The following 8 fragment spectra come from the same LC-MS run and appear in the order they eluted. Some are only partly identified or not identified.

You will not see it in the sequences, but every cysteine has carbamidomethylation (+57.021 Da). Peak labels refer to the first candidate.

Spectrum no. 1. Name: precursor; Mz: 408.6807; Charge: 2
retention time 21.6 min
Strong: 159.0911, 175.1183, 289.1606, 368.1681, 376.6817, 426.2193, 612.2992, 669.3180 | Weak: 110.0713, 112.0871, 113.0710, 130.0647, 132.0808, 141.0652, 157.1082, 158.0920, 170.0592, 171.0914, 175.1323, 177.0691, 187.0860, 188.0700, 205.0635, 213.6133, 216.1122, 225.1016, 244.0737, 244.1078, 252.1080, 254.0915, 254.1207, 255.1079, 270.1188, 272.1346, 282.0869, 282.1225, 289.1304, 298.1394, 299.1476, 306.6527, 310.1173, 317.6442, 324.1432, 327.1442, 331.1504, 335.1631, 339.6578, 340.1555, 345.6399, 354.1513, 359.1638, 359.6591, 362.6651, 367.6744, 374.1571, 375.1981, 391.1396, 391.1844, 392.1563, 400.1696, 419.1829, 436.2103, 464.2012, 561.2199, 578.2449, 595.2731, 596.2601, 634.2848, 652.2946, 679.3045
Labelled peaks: y1 at 175.1183, y2 at 289.1606, y3 at 426.2193, y4 at 612.2992, y4^2+ at 306.6527, y5 at 669.3180, y5^2+ at 335.1631, b2 at 205.0635, b3 at 391.1396, y1-H2O at 157.1082, y1-NH3 at 158.0920, y2-NH3 at 272.1346, y4-NH3 at 595.2731, y4-NH3^2+ at 298.1394, y5-NH3 at 652.2946, b2-CH4SO at 141.0652, b3-CH4SO at 327.1442, b4-CH4SO at 464.2012, b5-CH4SO at 578.2449, a2 at 177.0691, precursor-CH4SO^2+ at 376.6817, precursor-NH3^2+ at 400.1696, int(GW-CO) at 216.1122, int(GW) at 244.1078, int(HN) at 252.1080, int(WH) at 324.1432, imm. H at 110.0713, imm. R-NH3 at 112.0871, imm. W at 159.0911
Candidates: {"M[+15.9949]GWHNR": 0.98}
Modifications: oxidation on M1; Monoisotopic mass: 815.3497 Da; Residues whose order the peaks leave open: none

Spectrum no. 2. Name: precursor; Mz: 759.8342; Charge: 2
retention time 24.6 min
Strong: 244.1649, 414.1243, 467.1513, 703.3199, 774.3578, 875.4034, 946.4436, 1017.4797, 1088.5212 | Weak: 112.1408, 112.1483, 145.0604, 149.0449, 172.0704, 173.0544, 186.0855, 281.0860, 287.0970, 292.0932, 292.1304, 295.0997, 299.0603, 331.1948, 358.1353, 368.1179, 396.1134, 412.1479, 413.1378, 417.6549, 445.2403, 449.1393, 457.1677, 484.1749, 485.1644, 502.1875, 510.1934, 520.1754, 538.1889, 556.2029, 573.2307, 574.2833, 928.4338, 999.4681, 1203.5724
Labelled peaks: y2 at 244.1649, y3 at 331.1948, y4 at 445.2403, y5 at 574.2833, y6 at 703.3199, y7 at 774.3578, y8 at 875.4034, y9 at 946.4436, y10 at 1017.4797, y11 at 1088.5212, b2 at 145.0604, b6 at 502.1875, b7 at 573.2307, y9-H2O at 928.4338, y10-H2O at 999.4681, b5-H2O at 413.1378, b5-NH3 at 414.1243, b6-H2O at 484.1749, b6-NH3 at 485.1644, b7-NH3 at 556.2029, int(GN) at 172.0704, int(GN[+0.9840]) at 173.0544, int(NA) at 186.0855, int(N[+0.9840]GN) at 287.0970, int(N[+0.9840]GNA) at 358.1353
Candidates: {"SGN[+0.9840]GNAAATAEENSPK": 0.98}
Modifications: deamidation on N3; Monoisotopic mass: 1517.6594 Da; Residues whose order the peaks leave open: S1-G2, N3-N5, P15-K16

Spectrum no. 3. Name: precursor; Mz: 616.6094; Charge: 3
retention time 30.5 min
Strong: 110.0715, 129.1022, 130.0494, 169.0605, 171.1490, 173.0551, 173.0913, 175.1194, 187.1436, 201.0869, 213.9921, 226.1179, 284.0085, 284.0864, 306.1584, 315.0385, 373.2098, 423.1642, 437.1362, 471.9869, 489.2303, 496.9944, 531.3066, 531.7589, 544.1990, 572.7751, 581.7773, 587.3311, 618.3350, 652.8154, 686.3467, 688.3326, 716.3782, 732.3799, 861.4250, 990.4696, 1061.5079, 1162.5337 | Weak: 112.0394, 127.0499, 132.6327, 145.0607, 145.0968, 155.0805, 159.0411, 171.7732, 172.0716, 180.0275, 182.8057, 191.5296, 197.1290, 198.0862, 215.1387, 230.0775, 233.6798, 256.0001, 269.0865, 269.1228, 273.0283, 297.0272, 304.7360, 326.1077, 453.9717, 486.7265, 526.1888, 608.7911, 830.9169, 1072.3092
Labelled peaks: y1 at 175.1194, y2 at 306.1584, y4 at 531.3066, y5 at 618.3350, y6 at 732.3799, y7 at 861.4250, y8 at 990.4696, y9 at 1061.5079, y10 at 1162.5337, y10^2+ at 581.7773, y12^2+ at 652.8154, y13^2+ at 688.3326, y8-H2O^2+ at 486.7265, y10-H2O^2+ at 572.7751, y11-NH3^2+ at 608.7911
Candidates: {"[+43.0058]-SGNGNAAATAEENSPKMR": 0.90}
Modifications: carbamylation on the N-terminus; Monoisotopic mass: 1846.8228 Da; Residues whose order the peaks leave open: S1-N5, P15-K16

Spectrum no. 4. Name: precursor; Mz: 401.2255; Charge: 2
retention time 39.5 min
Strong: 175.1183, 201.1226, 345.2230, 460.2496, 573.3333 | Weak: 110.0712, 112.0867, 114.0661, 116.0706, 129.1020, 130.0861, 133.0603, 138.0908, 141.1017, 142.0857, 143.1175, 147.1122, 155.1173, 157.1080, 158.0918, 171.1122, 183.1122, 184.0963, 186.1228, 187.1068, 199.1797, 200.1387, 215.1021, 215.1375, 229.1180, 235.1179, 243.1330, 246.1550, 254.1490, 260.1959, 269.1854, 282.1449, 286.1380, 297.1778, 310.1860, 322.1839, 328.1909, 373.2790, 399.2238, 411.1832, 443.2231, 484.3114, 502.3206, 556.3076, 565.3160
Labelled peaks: y1 at 175.1183, y2 at 246.1550, y3 at 345.2230, y4 at 460.2496, y5 at 573.3333, b2 at 229.1180, y1-H2O at 157.1080, y1-NH3 at 158.0918, y4-NH3 at 443.2231, a2 at 201.1226, int(VA-CO) at 143.1175, int(VA) at 171.1122, int(DV-CO) at 187.1068, int(DV) at 215.1021, int(DVA) at 286.1380, int(LDVA) at 399.2238, imm. R-NH3 at 112.0867
Candidates: {"N[+0.9840]ILDVAR": 0.80, "N[+0.9840]LLDVAR": 0.15}

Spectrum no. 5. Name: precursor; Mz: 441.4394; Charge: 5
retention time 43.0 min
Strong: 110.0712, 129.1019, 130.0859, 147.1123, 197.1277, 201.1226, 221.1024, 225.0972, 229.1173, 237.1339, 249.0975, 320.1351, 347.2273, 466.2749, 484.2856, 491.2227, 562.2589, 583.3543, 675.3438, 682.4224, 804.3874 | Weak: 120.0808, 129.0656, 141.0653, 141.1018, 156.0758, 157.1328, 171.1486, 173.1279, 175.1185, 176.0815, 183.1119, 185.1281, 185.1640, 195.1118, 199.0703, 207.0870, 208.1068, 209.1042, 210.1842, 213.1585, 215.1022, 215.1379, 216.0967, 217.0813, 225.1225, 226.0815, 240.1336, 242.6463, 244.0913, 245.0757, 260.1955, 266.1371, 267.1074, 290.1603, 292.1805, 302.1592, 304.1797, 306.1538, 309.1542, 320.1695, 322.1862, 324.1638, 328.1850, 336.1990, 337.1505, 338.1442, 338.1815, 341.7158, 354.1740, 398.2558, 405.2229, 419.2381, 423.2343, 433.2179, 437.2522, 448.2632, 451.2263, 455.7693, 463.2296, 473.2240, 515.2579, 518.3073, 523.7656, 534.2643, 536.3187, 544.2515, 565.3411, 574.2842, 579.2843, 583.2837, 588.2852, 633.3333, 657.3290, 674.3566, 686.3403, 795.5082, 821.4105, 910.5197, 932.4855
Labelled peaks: y1 at 147.1123, y2 at 260.1955, y3 at 347.2273, y4 at 484.2856, y4^2+ at 242.6463, y5 at 583.3543, y5^2+ at 292.1805, y6 at 682.4224, y6^2+ at 341.7158, y7 at 795.5082, y7^2+ at 398.2558, y8^2+ at 455.7693, y8^3+ at 304.1797, y1-H2O at 129.1019, y1-NH3 at 130.0859, y4-H2O at 466.2749, y5-H2O at 565.3411, b2-H2O at 225.1225, b4-H2O at 491.2227, b5-H2O at 562.2589, b6-H2O at 675.3438, b7-H2O at 804.3874, b8-H2O at 932.4855, b9-H2O^2+ at 523.7656, b10-H2O^2+ at 588.2852, a2 at 215.1379, int(AL-CO) at 157.1328, int(SL-CO) at 173.1279, int(SL-H2O) at 183.1119, int(AL) at 185.1281, int(LV-CO) at 185.1640, int(SL) at 201.1226, int(HS-H2O) at 207.0870, int(HA) at 209.1042, int(LV) at 213.1585, int(VD) at 215.1022, int(NE-CO) at 216.0967, int(HS) at 225.0972, int(NE-H2O) at 226.0815, int(EV) at 229.1173, int(VH) at 237.1339, int(NE) at 244.0913, int(EH-H2O) at 249.0975, int(EH) at 267.1074, int(VHS-H2O) at 306.1538, int(EHA-H2O) at 320.1351, int(HSL-H2O) at 320.1695, int(HAL) at 322.1862, int(VHS) at 324.1638, int(VDL) at 328.1850, int(VVH) at 336.1990, int(EHA) at 338.1442, int(HSL) at 338.1815, int(VVHS) at 423.2343, int(VHSL) at 437.2522, int(LEHA) at 451.2263, imm. H at 110.0712
Candidates: {"ELEHALEKNEVDLVVHSLK via the M+1 peak": 0.90}
Modifications: none; Monoisotopic mass: 2201.1692 Da; Residues whose order the peaks leave open: E1-V11

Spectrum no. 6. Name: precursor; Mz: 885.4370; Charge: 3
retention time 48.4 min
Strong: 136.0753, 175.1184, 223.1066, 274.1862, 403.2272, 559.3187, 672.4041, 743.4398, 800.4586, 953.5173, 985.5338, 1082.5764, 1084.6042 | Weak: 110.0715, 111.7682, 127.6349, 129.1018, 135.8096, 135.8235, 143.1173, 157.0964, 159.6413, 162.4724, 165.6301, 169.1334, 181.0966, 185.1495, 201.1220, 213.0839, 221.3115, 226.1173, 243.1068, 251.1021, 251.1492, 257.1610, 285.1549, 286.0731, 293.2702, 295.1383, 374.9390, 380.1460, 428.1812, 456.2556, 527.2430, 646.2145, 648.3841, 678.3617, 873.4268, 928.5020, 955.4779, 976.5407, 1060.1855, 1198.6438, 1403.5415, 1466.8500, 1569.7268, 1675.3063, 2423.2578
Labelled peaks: y1 at 175.1184, y2 at 274.1862, y3 at 403.2272, y5 at 559.3187, y6 at 672.4041, y7 at 743.4398, y8 at 800.4586, y10 at 985.5338, y11 at 1084.6042, y2-NH3 at 257.1610, y9-NH3^2+ at 456.2556, b2-H2O at 181.0966, int(VG-CO) at 129.1018, int(VG) at 157.0964, int(GQG) at 243.1068, int(LH) at 251.1492, int(VGQ) at 285.1549, imm. H at 110.0715, imm. Y at 136.0753
Candidates: {"[+42.0106]-VGQILHPEECMYAVGQGALGVEVR": 0.90}
Modifications: acetylation on the N-terminus; Monoisotopic mass: 2653.2992 Da; Residues whose order the peaks leave open: V1-A13, G15-Q16, G20-V21

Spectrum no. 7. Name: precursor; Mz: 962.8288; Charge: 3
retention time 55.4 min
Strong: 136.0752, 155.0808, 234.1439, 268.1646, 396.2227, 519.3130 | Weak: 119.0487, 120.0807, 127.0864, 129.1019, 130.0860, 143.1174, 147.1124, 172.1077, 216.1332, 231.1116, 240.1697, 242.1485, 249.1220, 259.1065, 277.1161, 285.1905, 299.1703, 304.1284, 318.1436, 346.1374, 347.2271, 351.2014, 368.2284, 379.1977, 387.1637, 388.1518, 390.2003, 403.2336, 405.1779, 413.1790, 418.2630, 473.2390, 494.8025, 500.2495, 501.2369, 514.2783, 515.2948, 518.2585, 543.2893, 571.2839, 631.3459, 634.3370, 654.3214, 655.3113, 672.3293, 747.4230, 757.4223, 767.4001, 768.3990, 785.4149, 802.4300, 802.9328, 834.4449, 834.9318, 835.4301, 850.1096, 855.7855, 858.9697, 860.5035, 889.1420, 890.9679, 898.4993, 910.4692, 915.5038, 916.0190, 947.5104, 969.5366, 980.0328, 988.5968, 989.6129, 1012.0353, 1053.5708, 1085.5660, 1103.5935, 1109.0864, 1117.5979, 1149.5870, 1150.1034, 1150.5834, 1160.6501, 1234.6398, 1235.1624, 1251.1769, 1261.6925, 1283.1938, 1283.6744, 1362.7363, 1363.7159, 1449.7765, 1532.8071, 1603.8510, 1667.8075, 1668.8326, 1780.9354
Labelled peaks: y1 at 147.1124, y2 at 234.1439, y3 at 347.2271, y4 at 418.2630, y5 at 519.3130, y6 at 634.3370, y7 at 747.4230, y8 at 860.5035, y9 at 988.5968, y9^2+ at 494.8025, y11 at 1160.6501, y12 at 1261.6925, y12^2+ at 631.3459, y13 at 1362.7363, y14 at 1449.7765, y17 at 1780.9354, y17^2+ at 890.9679, y18^2+ at 947.5104, y19^2+ at 1012.0353, y20^2+ at 1085.5660, y21^2+ at 1149.5870, y23^2+ at 1234.6398, y24^3+ at 855.7855, y1-H2O at 129.1019, y1-NH3 at 130.0860, y2-H2O at 216.1332, y15-CH4SO at 1532.8071, y16-CH4SO at 1603.8510, y17-CH4SO^2+ at 858.9697, y19-CH4SO^2+ at 980.0328, y20-CH4SO^2+ at 1053.5708, y21-CH4SO^2+ at 1117.5979, b3-H2O at 304.1284, b6-H2O at 571.2839, int(PG-CO) at 127.0864, int(PG) at 155.0808, int(LQ) at 242.1485, int(FE-CO) at 249.1220, int(FE-H2O) at 259.1065, int(PGL) at 268.1646, int(FE) at 277.1161, int(GLQ) at 299.1703, int(YPG) at 318.1436, int(QFE-H2O) at 387.1637, int(FEI) at 390.2003, int(PGLQ) at 396.2227, int(QFE) at 405.1779, int(LQFE) at 518.2585, int(PGLQF) at 543.2893, int(PGLQFE) at 672.3293, imm. F at 120.0807, imm. Y at 136.0752
Candidates: {"ASYPGLQFEIIAM[+15.9949]STTGDKILDTALSK": 0.99}
Modifications: oxidation on M13; Monoisotopic mass: 2885.4732 Da; Residues whose order the peaks leave open: A1-Y3, G5-L6, I11-M13, G17-D18

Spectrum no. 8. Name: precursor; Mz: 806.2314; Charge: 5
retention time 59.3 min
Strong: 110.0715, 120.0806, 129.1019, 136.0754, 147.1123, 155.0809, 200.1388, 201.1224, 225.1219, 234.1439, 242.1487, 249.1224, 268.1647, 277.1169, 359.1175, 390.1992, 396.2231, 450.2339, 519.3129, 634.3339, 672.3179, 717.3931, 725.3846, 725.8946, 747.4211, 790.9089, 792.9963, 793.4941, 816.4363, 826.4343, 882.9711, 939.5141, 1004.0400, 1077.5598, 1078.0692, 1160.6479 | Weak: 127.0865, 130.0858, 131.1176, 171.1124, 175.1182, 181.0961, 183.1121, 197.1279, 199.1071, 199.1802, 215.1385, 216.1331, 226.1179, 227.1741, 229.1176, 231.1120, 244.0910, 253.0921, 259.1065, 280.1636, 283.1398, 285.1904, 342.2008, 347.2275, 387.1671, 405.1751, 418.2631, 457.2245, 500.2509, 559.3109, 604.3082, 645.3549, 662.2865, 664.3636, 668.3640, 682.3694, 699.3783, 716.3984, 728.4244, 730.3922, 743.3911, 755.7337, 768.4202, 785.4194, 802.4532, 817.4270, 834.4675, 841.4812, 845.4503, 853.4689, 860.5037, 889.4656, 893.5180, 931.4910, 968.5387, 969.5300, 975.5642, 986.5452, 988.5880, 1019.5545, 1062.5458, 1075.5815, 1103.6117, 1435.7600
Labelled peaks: y1 at 147.1123, y2 at 234.1439, y3 at 347.2275, y4 at 418.2631, y5 at 519.3129, y6 at 634.3339, y7 at 747.4211, y8 at 860.5037, y9 at 988.5880, y10 at 1103.6117, y11 at 1160.6479, y14^2+ at 725.3846, y15^2+ at 790.9089, y16^2+ at 826.4343, y17^2+ at 882.9711, y18^2+ at 939.5141, y19^2+ at 1004.0400, y20^2+ at 1077.5598, y27^2+ at 1435.7600, b2 at 242.1487, b7 at 743.3911, b16^2+ at 816.4363, y1-H2O at 129.1019, y1-NH3 at 130.0858, y2-H2O at 216.1331, y4-NH3^2+ at 201.1224, y7-NH3 at 730.3922, y16-H2O^2+ at 817.4270, b2-NH3 at 225.1219, int(PG-CO) at 127.0865, int(PG) at 155.0809, int(VA) at 171.1124, int(TL-H2O) at 197.1279, int(II-CO) at 199.1802, int(KA) at 200.1388, int(TL) at 215.1385, int(II) at 227.1741, int(LD) at 229.1176, int(FE-CO) at 249.1224, int(FE-H2O) at 259.1065, int(PGL) at 268.1647, int(FE) at 277.1169, int(ILD) at 342.2008, int(QFE-H2O) at 387.1671, int(FEI) at 390.1992, int(PGLQ) at 396.2231, int(QFE) at 405.1751, int(KASY) at 450.2339, imm. F at 120.0806, imm. Y at 136.0754, y20^2+ M+1 at 1078.0692
Candidates: {"IQTDSVVATLKASYPGLQFEIIAMSTTGDKILDTALSK via the M+1 peak": 0.90}
Modifications: none; Monoisotopic mass: 4025.1283 Da; Residues whose order the peaks leave open: I1-Q2, T3-V7, A8-K11, A12-G16, L17-Q18, S25-T27

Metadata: In terms of species, the sample is from Homo sapiens. The proteins were cleaved with trypsin. The method of fragmentation was HCD.